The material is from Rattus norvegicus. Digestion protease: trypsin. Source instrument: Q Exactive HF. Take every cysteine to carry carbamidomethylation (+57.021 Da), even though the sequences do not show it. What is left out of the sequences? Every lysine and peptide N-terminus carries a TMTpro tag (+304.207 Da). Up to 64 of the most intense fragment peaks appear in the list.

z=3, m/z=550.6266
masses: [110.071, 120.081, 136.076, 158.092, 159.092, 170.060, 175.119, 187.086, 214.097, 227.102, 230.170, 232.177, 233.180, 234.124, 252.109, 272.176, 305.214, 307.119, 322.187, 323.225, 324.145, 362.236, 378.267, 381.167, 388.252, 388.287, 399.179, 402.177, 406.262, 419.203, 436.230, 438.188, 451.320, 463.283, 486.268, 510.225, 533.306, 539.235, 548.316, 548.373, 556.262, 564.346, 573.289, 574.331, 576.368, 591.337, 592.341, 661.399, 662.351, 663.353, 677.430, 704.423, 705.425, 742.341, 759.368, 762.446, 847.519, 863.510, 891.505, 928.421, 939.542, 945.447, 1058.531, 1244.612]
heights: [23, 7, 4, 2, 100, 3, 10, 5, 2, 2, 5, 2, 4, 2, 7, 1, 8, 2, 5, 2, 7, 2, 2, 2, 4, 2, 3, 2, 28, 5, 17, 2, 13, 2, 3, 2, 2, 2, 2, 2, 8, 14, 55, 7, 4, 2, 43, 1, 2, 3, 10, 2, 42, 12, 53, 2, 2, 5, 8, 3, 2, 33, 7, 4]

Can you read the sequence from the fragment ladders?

The 3+ precursor ion, m/z 550.6266, has neutral mass 1648.858 Da.

y ladder as read from the C-terminus, with water plus a proton (19.018) as the base:
y1 175.119: +156.101 = R
y2 322.187: +147.068 = F
y3 436.230: +114.043 = N
y4 573.289: +137.059 = H
y5 759.368: +186.079 = W
y6 945.447: +186.079 = W
y7 1058.531: +113.084 = L/I
y8 1244.612: +186.081 = W
Step from the final y ion to the whole peptide (MH+): 405.25 = T with the terminal +304.21

b ladder, starting at 1.007 for a proton, read from the N-terminus:
b1 406.262: +405.255 = T with the terminal +304.21
b2 592.341: +186.079 = W
b3 705.425: +113.084 = L/I
b4 891.505: +186.080 = W

Calculated mass 1648.859 Da; matched peptide TWLWWHNFR. The steps do not tell L from I, so the letters chosen there are not shown by the ladders.

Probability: 99%
Fragment matches: {"175.119": "y1", "322.187": "y2", "436.230": "y3", "573.289": "y4", "759.368": "y5", "945.447": "y6", "1058.531": "y7", "1244.612": "y8", "406.262": "b1", "592.341": "b2", "705.425": "b3", "891.505": "b4", "158.092": "y1-NH3", "419.203": "y3-NH3", "556.262": "y4-NH3", "742.341": "y5-NH3", "928.421": "y6-NH3", "574.331": "b2-H2O", "378.267": "a1", "564.346": "a2", "677.430": "a3", "863.510": "a4", "252.109": "internal-HN", "324.145": "internal-WH", "399.179": "internal-HNF", "438.188": "internal-WHN", "510.225": "internal-WWH", "110.071": "imm. H", "120.081": "imm. F", "159.092": "imm. W", "305.214": "cleaved tag"}